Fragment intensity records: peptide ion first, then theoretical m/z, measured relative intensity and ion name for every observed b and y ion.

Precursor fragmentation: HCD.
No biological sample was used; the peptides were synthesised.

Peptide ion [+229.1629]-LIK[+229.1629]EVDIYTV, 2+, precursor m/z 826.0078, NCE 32
219.134 (0.060) [y2]
343.254 (0.050) [b1]
382.197 (0.010) [y3]
456.338 (0.030) [b2]
521.357 (0.070) [b5^2]
578.871 (1.000) [b6^2]
635.413 (0.470) [b7^2]
716.944 (0.500) [b8^2]
767.468 (0.240) [b9^2]
813.596 (0.010) [b3]
942.639 (0.010) [b4]
1041.707 (0.010) [b5]
1156.734 (0.040) [b6]
1195.677 (0.010) [y8]
1269.818 (0.020) [b7]
1308.761 (0.010) [y9]
1432.882 (0.010) [b8]

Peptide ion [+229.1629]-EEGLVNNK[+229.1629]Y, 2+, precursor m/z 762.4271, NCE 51
359.213 (0.860) [b1]
488.255 (0.810) [b2]
539.339 (0.070) [y2]
545.277 (1.000) [b3]
653.382 (0.020) [y3]
658.361 (0.340) [b4]
757.429 (0.060) [b5]
767.425 (0.030) [y4]
871.472 (0.030) [b6]
985.515 (0.010) [b7]

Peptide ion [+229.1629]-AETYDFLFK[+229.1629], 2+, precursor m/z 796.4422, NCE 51
301.207 (0.980) [b1]
376.276 (0.290) [y1]
430.250 (1.000) [b2]
523.344 (0.150) [y2]
531.298 (0.410) [b3]
636.428 (0.040) [y3]
694.361 (0.100) [b4]
783.497 (0.030) [y4]
809.388 (0.930) [b5]

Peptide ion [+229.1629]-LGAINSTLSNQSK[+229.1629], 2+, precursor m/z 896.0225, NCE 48
343.254 (0.460) [b1]
376.276 (0.250) [y1]
400.276 (1.000) [b2]
463.308 (0.210) [y2]
471.313 (0.900) [b3]
584.397 (0.280) [b4]
591.366 (0.070) [y3]
698.440 (0.250) [b5]
705.409 (0.050) [y4]
785.472 (0.110) [b6]
792.441 (0.070) [y5]
886.520 (0.050) [b7]

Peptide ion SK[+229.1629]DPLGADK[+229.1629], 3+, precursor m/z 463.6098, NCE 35
223.152 (0.020) [b2^2]
280.666 (0.080) [b3^2]
329.192 (0.070) [b4^2]
376.276 (0.430) [y1]
385.734 (0.010) [b5^2]
414.245 (0.030) [b6^2]
415.253 (0.020) [y6^2]
445.297 (0.170) [b2]
491.303 (0.330) [y2]
560.324 (1.000) [b3]
562.340 (0.210) [y3]
619.361 (0.980) [y4]
657.377 (0.080) [b4]
732.445 (0.110) [y5]
770.461 (0.030) [b5]
827.482 (0.010) [b6]
829.498 (0.010) [y6]

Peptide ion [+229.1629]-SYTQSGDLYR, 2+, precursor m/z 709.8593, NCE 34
175.119 (0.100) [y1]
317.202 (0.040) [b1]
338.182 (0.010) [y2]
451.266 (0.180) [y3]
480.266 (0.030) [b2]
581.313 (0.030) [b3]
709.372 (0.070) [b4]
710.347 (1.000) [y6]
796.404 (0.010) [b5]
939.453 (0.020) [y8]
968.452 (0.120) [b7]
1081.536 (0.030) [b8]
1102.516 (0.020) [y9]
1244.600 (0.020) [b9]

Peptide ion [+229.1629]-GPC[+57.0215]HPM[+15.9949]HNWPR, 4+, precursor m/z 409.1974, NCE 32
175.119 (0.440) [y1]
272.172 (1.000) [y2]
287.192 (0.360) [b1]
341.171 (0.270) [b4^2]
354.832 (0.030) [b7^3]
355.180 (0.190) [y5^2]
384.244 (0.080) [b2]
389.697 (0.090) [b5^2]
458.251 (0.380) [y3]
463.215 (0.180) [b6^2]
477.224 (0.180) [y7^2]
531.744 (0.080) [b7^2]
544.275 (0.850) [b3]
572.294 (0.310) [y4]
588.766 (0.110) [b8^2]
681.334 (0.400) [b4]
709.353 (0.180) [y5]

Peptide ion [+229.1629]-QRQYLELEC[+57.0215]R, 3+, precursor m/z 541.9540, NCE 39
175.119 (0.380) [y1]
257.669 (0.350) [b2^2]
321.698 (0.140) [b3^2]
335.150 (0.870) [y2]
358.229 (0.120) [b1]
403.230 (0.170) [b4^2]
459.772 (0.150) [b5^2]
464.192 (0.220) [y3]
514.330 (0.210) [b2]
524.293 (1.000) [b6^2]
577.276 (0.480) [y4]
580.835 (0.410) [b7^2]
633.817 (0.040) [y9^2]
645.356 (0.670) [b8^2]
706.319 (0.560) [y5]
725.372 (0.160) [b9^2]
819.403 (0.300) [y6]
982.466 (0.130) [y7]
1047.578 (0.080) [b6]
1110.525 (0.070) [y8]

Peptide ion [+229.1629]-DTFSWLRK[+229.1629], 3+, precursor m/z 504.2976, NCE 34
266.692 (0.050) [y2^2]
323.234 (0.110) [y3^2]
345.197 (0.380) [b1]
376.276 (0.740) [y1]
416.274 (0.060) [y4^2]
446.245 (0.240) [b2]
459.790 (0.050) [y5^2]
532.377 (0.030) [y2]
533.324 (0.140) [y6^2]
568.309 (0.230) [b7^2]
583.848 (1.000) [y7^2]
593.313 (0.270) [b3]
680.345 (0.720) [b4]
866.425 (0.230) [b5]
979.509 (0.060) [b6]

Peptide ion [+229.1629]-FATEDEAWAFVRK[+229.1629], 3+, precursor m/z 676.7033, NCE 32
266.692 (0.020) [y2^2]
316.226 (0.040) [y3^2]
376.276 (0.310) [y1]
377.239 (0.310) [b1]
389.760 (0.060) [y4^2]
425.279 (0.070) [y5^2]
448.276 (0.170) [b2]
518.319 (0.080) [y6^2]
532.377 (0.030) [y2]
549.323 (0.080) [b3]
553.837 (0.670) [y7^2]
618.359 (1.000) [y8^2]
631.445 (0.030) [y3]
678.366 (0.120) [b4]
740.393 (0.080) [y10^2]
778.514 (0.050) [y4]
790.917 (0.210) [y11^2]
793.393 (0.460) [b5]
826.436 (0.420) [y12^2]
849.551 (0.070) [y5]
922.436 (0.250) [b6]
993.473 (0.340) [b7]
1035.630 (0.040) [y6]
1106.667 (0.020) [y7]
1179.552 (0.040) [b8]
1235.710 (0.010) [y8]
1250.589 (0.060) [b9]
1350.737 (0.020) [y9]
1496.726 (0.010) [b11]

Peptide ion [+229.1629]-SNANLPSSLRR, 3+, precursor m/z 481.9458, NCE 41
175.119 (0.580) [y1]
222.656 (0.010) [y3^2]
266.172 (0.020) [y4^2]
309.688 (0.020) [y5^2]
317.202 (0.140) [b1]
331.220 (0.020) [y2]
358.214 (0.240) [y6^2]
414.756 (0.020) [y7^2]
431.245 (0.630) [b2]
502.282 (0.800) [b3]
507.296 (0.010) [y9^2]
531.336 (0.030) [y4]
564.318 (0.010) [y10^2]
616.325 (1.000) [b4]
635.359 (0.020) [b10^2]
715.421 (0.190) [y6]
729.409 (0.080) [b5]

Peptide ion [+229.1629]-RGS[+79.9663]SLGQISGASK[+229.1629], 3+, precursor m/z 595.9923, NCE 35
193.639 (0.010) [b1^2]
222.150 (0.020) [b2^2]
267.676 (0.010) [y3^2]
305.649 (0.060) [b3^2]
339.703 (0.010) [y5^2]
349.165 (0.030) [b4^2]
376.276 (0.200) [y1]
386.271 (0.020) [b1]
396.245 (0.010) [y6^2]
405.707 (0.090) [b5^2]
434.218 (0.200) [b6^2]
463.308 (0.430) [y2]
498.247 (0.830) [b7^2]
534.345 (0.180) [y3]
554.789 (0.150) [b8^2]
591.366 (0.650) [y4]
598.305 (0.040) [b9^2]
626.816 (0.040) [b10^2]
662.335 (0.020) [b11^2]
678.398 (1.000) [y5]
791.482 (0.200) [y6]
810.407 (0.010) [b5]
867.429 (0.030) [b6]
919.541 (0.030) [y7]
976.562 (0.070) [y8]
995.487 (0.040) [b7]
1176.679 (0.020) [y10]